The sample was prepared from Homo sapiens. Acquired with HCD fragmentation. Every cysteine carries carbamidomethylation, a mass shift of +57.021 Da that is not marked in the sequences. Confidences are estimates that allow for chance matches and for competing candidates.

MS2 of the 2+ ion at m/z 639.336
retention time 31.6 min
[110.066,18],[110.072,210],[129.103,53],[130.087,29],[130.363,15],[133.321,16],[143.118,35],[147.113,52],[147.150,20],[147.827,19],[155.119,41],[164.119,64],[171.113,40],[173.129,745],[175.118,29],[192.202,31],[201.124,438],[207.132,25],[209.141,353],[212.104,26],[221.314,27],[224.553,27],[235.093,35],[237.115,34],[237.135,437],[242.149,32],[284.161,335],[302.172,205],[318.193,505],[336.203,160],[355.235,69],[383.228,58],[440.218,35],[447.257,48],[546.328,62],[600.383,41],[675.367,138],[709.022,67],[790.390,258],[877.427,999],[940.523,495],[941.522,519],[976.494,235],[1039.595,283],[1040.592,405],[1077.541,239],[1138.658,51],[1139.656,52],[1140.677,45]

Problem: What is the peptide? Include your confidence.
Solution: SLTVSN[Deamidated]EVQTAK (99%)

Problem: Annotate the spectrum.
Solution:
129.103 y1-H2O
130.087 y1-NH3
147.113 y1
173.129 a2
201.124 b2
284.161 b3-H2O
302.172 b3
383.228 b4-H2O
447.257 y4
546.328 y5
675.367 y6
790.390 y7
877.427 y8
976.494 y9
1077.541 y10

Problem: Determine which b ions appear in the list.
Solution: b2 and b3.